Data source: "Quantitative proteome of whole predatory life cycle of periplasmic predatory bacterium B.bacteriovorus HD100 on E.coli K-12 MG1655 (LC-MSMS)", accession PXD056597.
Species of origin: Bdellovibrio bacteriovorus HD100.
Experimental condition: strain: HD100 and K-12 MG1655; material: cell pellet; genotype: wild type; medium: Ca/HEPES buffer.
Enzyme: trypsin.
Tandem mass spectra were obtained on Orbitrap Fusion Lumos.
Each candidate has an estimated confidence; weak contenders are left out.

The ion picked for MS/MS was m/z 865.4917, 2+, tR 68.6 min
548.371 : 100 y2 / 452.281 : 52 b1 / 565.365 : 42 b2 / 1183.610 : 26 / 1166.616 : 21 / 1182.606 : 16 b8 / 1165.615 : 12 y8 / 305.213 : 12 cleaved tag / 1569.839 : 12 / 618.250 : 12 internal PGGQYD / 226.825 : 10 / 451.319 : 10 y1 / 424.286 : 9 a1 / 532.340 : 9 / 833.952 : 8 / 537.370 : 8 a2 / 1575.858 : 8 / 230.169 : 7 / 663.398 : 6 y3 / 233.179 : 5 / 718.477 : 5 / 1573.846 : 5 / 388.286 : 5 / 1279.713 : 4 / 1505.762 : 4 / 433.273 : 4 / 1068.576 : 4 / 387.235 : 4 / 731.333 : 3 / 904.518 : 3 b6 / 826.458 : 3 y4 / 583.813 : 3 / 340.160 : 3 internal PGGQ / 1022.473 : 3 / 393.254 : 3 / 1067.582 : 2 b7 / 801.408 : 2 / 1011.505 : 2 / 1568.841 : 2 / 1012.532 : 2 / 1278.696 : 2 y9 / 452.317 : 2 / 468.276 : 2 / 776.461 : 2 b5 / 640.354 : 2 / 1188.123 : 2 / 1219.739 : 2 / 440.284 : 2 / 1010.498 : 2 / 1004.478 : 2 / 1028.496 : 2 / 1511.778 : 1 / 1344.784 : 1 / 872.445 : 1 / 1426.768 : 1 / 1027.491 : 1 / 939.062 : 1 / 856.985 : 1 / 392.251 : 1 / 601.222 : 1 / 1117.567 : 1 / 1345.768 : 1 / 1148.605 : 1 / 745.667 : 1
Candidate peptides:
1. [TMTpro]-FLPGGQYDPK[TMTpro], 0.99
Modified residues: a TMTpro tag on the N-terminus and a TMTpro tag on K10
Theoretical neutral mass: 1728.9696 Da
Share of listed intensity explained: 60%
Bonds covered: 7 of 9
Protein match: Uncharacterized protein (Bd0527, Q6MQE4)
Organism: Bdellovibrio bacteriovorus